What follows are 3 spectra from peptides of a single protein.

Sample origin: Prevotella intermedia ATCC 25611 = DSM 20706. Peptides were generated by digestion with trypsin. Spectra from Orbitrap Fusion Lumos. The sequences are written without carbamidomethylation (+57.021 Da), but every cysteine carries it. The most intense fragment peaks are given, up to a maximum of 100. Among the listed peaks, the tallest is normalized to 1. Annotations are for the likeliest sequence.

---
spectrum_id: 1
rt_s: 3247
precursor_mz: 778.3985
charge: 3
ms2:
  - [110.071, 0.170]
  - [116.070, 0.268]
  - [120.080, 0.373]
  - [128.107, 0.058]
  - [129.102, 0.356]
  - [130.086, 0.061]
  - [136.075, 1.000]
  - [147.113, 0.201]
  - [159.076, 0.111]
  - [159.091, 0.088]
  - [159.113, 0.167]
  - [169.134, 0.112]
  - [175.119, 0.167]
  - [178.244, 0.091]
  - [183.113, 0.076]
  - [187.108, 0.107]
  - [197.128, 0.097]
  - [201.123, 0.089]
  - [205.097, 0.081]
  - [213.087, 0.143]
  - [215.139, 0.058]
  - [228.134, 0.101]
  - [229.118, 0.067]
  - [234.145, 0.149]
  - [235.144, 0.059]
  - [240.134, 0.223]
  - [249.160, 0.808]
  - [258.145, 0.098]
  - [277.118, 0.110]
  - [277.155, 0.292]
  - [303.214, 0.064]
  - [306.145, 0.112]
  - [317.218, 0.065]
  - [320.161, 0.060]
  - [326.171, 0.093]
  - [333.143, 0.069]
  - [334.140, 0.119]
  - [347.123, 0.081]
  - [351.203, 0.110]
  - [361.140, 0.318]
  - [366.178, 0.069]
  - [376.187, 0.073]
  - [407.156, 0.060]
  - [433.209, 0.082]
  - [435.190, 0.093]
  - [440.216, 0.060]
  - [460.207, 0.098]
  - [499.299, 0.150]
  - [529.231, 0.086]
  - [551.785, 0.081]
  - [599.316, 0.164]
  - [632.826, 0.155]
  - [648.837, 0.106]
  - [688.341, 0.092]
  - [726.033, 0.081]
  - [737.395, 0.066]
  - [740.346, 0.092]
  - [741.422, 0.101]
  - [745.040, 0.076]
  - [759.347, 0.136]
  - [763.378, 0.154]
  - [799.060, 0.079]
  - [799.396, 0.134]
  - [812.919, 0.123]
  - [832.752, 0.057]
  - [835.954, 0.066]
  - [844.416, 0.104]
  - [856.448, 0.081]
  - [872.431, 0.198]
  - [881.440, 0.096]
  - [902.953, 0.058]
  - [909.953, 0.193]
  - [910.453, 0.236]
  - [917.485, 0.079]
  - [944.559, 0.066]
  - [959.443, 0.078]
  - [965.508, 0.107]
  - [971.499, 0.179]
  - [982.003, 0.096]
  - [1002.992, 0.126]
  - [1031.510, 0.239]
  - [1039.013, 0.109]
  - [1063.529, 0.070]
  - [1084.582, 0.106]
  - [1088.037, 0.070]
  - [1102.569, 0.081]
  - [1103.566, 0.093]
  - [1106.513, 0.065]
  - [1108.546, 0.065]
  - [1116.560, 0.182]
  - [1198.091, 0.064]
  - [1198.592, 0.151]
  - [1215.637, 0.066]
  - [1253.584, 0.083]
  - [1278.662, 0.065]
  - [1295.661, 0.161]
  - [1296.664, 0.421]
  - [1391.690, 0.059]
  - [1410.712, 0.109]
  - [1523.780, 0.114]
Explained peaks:
147.113: y1
234.145: y2
599.316: y5
759.347: y6
872.431: y7
971.499: y8
1084.582: y9
1296.664: y11
648.837: y11²⁺
1410.712: y12
1523.780: y13
277.155: b2
129.102: y1-H2O
130.086: y1-NH3
1278.662: y11-H2O
249.160: a2
306.145: int. TGF
326.171: int. PDL
334.140: int. GFE
366.178: int. HLD
376.187: int. FEV
433.209: int. GFEV
435.190: int. TGFE
440.216: int. LNPD
110.071: immonium H
120.080: immonium F
136.075: immonium Y
Proposed peptides:
* YLTGFEVLNPDLVICHLDSK (99%)
Probably mixed in: EKNEYVENILHDISWLGFK (3+, m/z 778.73): b2 258.145, y3 351.203, y6 737.395, y8 965.508, y9 1102.569

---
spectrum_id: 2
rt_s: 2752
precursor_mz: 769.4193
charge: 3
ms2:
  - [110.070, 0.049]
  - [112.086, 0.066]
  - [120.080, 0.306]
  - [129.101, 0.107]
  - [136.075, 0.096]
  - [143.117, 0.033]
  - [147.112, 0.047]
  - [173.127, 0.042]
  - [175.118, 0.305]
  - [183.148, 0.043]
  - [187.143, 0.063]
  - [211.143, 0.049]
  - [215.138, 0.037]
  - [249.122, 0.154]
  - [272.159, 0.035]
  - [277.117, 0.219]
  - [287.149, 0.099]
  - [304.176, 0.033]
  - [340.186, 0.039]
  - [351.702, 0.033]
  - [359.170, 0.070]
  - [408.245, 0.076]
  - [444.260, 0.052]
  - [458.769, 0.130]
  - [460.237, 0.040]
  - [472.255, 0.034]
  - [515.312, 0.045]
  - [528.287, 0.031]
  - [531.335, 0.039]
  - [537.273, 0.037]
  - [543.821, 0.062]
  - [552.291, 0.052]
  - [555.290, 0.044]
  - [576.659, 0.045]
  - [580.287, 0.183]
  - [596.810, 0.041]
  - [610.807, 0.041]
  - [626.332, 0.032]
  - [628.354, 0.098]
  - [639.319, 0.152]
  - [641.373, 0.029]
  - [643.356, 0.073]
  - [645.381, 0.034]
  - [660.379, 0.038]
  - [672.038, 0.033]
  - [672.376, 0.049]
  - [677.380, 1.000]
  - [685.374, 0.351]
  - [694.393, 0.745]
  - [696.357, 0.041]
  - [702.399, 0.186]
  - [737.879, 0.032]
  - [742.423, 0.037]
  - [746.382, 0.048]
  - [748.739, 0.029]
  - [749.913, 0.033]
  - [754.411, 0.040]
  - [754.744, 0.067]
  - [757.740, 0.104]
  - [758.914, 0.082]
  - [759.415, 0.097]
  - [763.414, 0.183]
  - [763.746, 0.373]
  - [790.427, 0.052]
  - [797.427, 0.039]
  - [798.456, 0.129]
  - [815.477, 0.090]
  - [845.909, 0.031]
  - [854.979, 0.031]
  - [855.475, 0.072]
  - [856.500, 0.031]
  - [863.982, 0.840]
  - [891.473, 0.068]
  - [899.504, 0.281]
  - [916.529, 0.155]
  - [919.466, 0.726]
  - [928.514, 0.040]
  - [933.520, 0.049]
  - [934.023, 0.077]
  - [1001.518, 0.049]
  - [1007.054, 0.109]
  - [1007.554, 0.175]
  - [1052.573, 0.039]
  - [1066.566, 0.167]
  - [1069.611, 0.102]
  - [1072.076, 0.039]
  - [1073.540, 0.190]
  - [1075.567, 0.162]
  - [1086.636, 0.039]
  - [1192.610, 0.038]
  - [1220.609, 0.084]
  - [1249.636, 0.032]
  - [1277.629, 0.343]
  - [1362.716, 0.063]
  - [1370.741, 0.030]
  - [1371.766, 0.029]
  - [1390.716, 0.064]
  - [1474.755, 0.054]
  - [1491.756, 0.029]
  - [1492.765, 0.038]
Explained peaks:
175.118: y1
531.335: y4
645.381: y5
702.399: y6
351.702: y6²⁺
815.477: y7
408.245: y7²⁺
916.529: y8
458.769: y8²⁺
515.312: y9²⁺
1086.636: y10
543.821: y10²⁺
694.393: y13²⁺
758.914: y14²⁺
863.982: y16²⁺
677.380: y18³⁺
277.117: b2
580.287: b4
790.427: b6
919.466: b7
460.237: b7²⁺
1073.540: b9
537.273: b9²⁺
1220.609: b10
610.807: b10²⁺
1277.629: b11
639.319: b11²⁺
1390.716: b12
1491.756: b13
746.382: b13²⁺
1066.566: b19²⁺
628.354: y5-NH3
685.374: y6-NH3
798.456: y7-NH3
899.504: y8-NH3
1069.611: y10-NH3
1370.741: y13-NH3
749.913: y14-H2O²⁺
854.979: y16-H2O²⁺
855.475: y16-NH3²⁺
933.520: y17-NH3²⁺
1007.054: y18-NH3²⁺
249.122: a2
552.291: a4
891.473: a7
1192.610: a10
1249.636: a11
1362.716: a12
763.414: precursor-H2O³⁺
763.746: precursor-NH3³⁺
183.148: int. PL-CO
187.143: int. IT-CO
211.143: int. PL
215.138: int. IT
272.159: int. GIT
304.176: int. FR
340.186: int. PLE
359.170: int. PGFG
472.255: int. PGFGI
112.086: immonium R-NH3
120.080: immonium F
759.415: y14²⁺ M+1
934.023: y17-NH3²⁺ M+1
1007.554: y18-NH3²⁺ M+1
1492.765: b13 M+1
Proposed peptides:
* FEFRPLEPGFGITIGNSLRR (99%)

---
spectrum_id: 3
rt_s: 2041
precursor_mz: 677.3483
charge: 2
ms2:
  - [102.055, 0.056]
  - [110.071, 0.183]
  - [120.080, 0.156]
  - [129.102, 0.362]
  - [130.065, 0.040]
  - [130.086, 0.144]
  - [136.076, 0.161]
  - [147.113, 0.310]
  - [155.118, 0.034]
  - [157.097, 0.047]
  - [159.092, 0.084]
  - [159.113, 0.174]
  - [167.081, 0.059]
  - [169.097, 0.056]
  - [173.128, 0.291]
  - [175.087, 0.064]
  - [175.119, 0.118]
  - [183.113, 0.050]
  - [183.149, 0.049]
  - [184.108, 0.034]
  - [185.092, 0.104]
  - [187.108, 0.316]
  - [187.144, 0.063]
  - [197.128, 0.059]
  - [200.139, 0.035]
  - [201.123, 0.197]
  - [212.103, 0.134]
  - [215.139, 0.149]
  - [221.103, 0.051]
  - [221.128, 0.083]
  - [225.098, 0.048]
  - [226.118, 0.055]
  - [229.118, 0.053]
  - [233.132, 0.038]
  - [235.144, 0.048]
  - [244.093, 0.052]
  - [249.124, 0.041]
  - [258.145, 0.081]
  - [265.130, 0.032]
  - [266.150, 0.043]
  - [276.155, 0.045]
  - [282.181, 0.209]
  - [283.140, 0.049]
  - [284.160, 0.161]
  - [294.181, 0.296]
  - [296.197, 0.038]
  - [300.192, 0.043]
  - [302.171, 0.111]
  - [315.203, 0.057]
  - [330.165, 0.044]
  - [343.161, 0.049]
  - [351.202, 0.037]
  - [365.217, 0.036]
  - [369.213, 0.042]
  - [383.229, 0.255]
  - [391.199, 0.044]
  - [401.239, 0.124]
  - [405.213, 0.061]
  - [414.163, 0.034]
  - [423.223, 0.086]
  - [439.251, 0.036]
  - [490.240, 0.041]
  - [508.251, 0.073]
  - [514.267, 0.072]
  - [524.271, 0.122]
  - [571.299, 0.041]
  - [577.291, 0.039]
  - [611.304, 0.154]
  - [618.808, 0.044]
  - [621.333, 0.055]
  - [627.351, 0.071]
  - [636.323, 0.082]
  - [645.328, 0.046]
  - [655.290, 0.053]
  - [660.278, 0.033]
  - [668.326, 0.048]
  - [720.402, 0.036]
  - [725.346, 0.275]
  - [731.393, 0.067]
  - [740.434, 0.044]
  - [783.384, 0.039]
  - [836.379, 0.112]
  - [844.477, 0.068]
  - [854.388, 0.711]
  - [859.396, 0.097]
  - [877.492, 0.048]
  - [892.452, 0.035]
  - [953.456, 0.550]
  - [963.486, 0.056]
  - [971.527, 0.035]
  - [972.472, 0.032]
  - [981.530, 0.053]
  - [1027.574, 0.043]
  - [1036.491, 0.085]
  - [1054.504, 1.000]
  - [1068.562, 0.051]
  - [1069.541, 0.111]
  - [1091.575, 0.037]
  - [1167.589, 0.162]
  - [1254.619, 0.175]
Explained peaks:
147.113: y1
294.181: y2
423.223: y3
524.271: y4
611.304: y5
725.346: y6
854.388: y7
953.456: y8
1054.504: y9
1167.589: y10
1254.619: y11
187.108: b2
300.192: b3
401.239: b4
129.102: y1-H2O
130.086: y1-NH3
405.213: y3-H2O
836.379: y7-H2O
1036.491: y9-H2O
618.808: y11-H2O²⁺
169.097: b2-H2O
282.181: b3-H2O
383.229: b4-H2O
159.113: a2
173.128: int. SI-CO
183.113: int. SI-H2O
187.144: int. IT-CO
197.128: int. IT-H2O
201.123: int. SI
215.139: int. IT
229.118: int. VE
244.093: int. EN
284.160: int. SIT-H2O
302.171: int. SIT
330.165: int. TVE
343.161: int. VEN
102.055: immonium E
120.080: immonium F
Proposed peptides:
* VSITVENSTEFK (99%)
Probably mixed in: EAM[+15.9949]EHILGYFK (2+, m/z 677.33): y4 514.267, y5 627.351, y6 740.434, y7 877.492

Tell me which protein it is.
DNA-directed RNA polymerase subunit alpha (rpoA, A0A2G8I966).

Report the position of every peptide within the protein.
FEFRPLEPGFGITIGNSLRR (24-43), VSITVENSTEFK (100-111), YLTGFEVLNPDLVICHLDSK (118-137).

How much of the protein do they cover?
52 out of 332 residues (16%).